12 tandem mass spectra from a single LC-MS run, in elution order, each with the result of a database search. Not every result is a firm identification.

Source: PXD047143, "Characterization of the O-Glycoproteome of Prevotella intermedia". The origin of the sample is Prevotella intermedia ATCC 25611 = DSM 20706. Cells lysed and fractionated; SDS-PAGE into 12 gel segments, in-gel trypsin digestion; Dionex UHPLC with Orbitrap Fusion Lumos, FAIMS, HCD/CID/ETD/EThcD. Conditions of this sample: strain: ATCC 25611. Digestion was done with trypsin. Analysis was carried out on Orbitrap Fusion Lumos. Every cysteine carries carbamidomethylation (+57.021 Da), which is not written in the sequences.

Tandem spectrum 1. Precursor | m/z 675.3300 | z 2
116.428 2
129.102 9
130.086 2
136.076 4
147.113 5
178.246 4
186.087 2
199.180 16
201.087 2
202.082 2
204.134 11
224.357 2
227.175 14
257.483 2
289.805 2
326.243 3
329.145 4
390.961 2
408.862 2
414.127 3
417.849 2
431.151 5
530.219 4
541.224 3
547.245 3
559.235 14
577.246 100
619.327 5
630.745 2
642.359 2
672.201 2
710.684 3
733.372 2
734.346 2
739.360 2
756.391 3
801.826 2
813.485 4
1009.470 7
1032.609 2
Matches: unassigned
Measured neutral mass: 1348.645 Da

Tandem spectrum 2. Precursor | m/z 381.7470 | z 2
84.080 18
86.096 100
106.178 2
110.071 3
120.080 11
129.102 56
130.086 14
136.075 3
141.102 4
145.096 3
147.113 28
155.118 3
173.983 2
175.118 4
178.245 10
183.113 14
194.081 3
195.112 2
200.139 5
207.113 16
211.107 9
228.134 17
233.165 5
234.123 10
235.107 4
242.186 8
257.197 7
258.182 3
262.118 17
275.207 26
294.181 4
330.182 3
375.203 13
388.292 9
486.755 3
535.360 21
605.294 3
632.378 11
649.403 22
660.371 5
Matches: none found
Measured neutral mass: 761.479 Da

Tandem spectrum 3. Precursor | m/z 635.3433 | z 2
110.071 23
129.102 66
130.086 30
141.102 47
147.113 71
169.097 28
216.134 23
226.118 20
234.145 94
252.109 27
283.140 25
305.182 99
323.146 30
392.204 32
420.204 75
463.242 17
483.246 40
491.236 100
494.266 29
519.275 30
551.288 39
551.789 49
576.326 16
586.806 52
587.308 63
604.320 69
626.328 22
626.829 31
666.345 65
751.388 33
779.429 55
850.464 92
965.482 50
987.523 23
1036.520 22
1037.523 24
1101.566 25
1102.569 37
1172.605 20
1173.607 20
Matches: no peptide assigned
Measured neutral mass: 1268.672 Da

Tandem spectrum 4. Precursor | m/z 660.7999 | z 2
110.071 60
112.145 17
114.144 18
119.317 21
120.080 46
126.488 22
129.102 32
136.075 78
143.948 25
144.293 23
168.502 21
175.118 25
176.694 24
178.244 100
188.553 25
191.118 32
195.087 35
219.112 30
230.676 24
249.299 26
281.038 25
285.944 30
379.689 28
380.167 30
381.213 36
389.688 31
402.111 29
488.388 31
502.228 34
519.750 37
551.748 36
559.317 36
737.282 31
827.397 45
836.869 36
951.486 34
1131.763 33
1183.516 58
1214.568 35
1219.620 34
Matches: no confident match
Measured neutral mass: 1319.585 Da

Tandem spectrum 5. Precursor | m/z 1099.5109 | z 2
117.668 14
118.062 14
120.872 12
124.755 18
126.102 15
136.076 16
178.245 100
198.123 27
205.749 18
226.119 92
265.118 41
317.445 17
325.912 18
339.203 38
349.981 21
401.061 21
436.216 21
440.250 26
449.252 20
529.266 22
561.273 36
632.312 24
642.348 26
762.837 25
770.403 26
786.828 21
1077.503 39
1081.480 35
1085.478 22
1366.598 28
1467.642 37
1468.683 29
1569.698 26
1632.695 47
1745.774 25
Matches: not identified
Measured neutral mass: 2197.007 Da

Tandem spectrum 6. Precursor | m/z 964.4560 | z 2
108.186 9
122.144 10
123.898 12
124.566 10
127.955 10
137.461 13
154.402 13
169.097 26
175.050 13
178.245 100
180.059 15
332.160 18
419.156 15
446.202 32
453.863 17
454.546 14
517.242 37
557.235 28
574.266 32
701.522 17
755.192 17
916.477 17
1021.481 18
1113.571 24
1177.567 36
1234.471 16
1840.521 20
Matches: no reliable match
Measured neutral mass: 1926.897 Da

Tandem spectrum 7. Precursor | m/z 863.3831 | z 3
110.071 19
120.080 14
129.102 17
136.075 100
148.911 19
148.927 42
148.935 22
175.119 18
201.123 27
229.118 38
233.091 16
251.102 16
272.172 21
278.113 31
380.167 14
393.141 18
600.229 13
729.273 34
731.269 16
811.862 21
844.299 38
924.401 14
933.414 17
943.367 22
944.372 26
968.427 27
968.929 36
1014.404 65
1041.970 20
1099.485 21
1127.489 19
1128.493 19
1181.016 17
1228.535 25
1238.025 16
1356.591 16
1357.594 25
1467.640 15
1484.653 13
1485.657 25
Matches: unknown
Measured neutral mass: 2587.127 Da

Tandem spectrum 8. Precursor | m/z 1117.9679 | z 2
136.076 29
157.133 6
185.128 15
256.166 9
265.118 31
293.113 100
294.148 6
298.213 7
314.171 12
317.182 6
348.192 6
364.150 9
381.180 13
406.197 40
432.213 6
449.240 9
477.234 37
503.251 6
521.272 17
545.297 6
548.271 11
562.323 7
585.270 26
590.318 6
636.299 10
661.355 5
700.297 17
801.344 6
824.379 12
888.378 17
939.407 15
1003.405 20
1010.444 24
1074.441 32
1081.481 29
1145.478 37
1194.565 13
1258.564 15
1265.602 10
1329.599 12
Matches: not identified
Measured neutral mass: 2233.921 Da

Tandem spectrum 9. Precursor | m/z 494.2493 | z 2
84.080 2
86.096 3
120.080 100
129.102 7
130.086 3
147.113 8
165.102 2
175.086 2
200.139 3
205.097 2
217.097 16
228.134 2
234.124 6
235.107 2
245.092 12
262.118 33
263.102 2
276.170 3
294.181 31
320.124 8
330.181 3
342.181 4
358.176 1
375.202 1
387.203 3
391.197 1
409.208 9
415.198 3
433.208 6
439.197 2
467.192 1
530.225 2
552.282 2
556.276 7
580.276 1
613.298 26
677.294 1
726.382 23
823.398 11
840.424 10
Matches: no peptide assigned
Measured neutral mass: 986.484 Da

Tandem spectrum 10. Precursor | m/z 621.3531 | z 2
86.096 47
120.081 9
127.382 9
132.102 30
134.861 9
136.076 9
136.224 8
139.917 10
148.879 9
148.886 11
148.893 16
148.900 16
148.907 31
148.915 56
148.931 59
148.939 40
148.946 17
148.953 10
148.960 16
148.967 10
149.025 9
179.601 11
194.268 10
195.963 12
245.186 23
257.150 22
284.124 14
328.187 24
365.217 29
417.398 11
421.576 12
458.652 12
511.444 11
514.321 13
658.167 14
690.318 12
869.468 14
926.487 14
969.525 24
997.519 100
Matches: none found
Measured neutral mass: 1240.692 Da

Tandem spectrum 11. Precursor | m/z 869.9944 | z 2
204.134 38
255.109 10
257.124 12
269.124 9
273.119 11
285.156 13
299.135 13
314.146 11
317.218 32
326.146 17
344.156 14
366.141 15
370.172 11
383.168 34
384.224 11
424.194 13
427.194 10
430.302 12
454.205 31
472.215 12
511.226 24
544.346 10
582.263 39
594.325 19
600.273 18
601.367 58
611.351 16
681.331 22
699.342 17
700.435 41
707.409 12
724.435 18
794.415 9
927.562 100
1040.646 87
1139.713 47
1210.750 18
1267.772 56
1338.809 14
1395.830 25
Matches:
* (+42.01)-DRINNLLNQVSIIGK (35%)
* anything else (65%)
Measured neutral mass: 1737.974 Da
Interpreted peaks: 204.13 (y2+); 317.22 (y3+); 430.30 (y4+); 314.15 (b2+)

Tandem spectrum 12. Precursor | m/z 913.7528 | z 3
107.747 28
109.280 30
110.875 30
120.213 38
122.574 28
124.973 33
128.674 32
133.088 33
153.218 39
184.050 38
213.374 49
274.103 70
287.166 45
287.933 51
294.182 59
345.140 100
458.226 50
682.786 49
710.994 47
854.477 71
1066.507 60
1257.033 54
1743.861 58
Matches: none found
Measured neutral mass: 2738.237 Da